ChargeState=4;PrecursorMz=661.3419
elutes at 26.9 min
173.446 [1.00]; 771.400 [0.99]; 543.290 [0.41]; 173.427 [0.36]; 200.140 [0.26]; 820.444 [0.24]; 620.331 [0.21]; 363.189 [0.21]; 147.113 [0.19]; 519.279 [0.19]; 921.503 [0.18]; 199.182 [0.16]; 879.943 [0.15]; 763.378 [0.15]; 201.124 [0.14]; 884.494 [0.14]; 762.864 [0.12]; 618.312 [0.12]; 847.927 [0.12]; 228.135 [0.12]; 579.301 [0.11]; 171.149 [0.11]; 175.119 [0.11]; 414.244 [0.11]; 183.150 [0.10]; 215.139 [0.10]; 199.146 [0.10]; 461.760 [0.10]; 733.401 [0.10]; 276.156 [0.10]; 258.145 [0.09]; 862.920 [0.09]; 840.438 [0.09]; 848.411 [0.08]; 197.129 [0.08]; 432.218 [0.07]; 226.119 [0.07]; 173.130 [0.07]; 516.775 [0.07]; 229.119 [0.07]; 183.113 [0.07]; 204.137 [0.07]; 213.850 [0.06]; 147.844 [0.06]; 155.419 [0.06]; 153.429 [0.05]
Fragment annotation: y1 147.113 | y2 276.156 | y3 363.189 | y5 519.279 | y6 620.331 | y7 733.401 | y8 820.444 | y16(2+) 879.943 | b4 414.244 | b5 543.290 | b7 771.400 | b8 884.494 | b15(2+) 847.927 | y2-H2O 258.145 | int. SI-CO 173.130 | int. SI-H2O 183.113 | int. LT-H2O 197.129 | int. SI 201.124 | int. LT 215.139 | int. ID 229.119
Peptide: RGSIEIDIPKDHGFEQSLTGVSEK [99%]
Formula: C114H184N32O40; Explained intensity: 49%; Bond coverage: 12 of 23; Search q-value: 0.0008; Protein: Carbon monoxide dehydrogenase (cooS, Q18CR1); Position in protein: 392-415; Neutral mass: 2641.338 Da

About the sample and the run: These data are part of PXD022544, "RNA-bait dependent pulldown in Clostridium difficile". The sample derives from Clostridioides difficile 630. Recorded for this sample: strain: 630; material: cell lysate; extract: RNA-bait pull-down eluate (streptavidin beads). Protein cleavage by trypsin. The instrument in this experiment was Orbitrap Fusion; ions were fragmented by HCD.